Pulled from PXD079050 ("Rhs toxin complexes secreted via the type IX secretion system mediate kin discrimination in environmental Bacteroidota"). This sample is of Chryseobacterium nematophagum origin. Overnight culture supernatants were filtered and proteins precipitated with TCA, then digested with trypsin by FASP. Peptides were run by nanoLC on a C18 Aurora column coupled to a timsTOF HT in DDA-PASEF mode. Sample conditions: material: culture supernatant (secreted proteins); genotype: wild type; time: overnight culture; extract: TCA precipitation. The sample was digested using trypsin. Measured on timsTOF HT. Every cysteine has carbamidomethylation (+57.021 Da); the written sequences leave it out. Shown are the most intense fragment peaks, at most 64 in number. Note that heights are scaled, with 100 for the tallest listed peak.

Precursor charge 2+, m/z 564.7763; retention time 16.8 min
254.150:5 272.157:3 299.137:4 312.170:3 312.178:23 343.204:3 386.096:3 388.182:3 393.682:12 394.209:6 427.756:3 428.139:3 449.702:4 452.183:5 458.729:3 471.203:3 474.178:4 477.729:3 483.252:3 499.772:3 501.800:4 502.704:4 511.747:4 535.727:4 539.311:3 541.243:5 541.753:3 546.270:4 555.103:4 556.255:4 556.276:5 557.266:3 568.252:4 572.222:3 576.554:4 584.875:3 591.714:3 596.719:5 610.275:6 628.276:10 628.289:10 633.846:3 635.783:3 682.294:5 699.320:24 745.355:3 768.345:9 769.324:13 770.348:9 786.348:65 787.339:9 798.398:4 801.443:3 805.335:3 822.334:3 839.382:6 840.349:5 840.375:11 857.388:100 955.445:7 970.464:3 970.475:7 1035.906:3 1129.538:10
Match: ASIASASNDHR
Posterior probability: 99%
Mods: none; Precursor error: +5.4 ppm; Matched intensity: 62%; Cleavages seen: 7 of 10; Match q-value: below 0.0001
Peak identities: 312.178: y2, 541.243: y4, 628.276: y5, 699.320: y6, 786.348: y7, 393.682: y7^2, 857.388: y8, 970.475: y9, 272.157: b3, 343.204: b4, 610.275: y5-H2O, 682.294: y6-NH3, 768.345: y7-H2O, 769.324: y7-NH3, 839.382: y8-H2O, 840.349: y8-NH3, 254.150: b3-H2O, 483.252: b6-H2O, 556.255: parent-NH3^2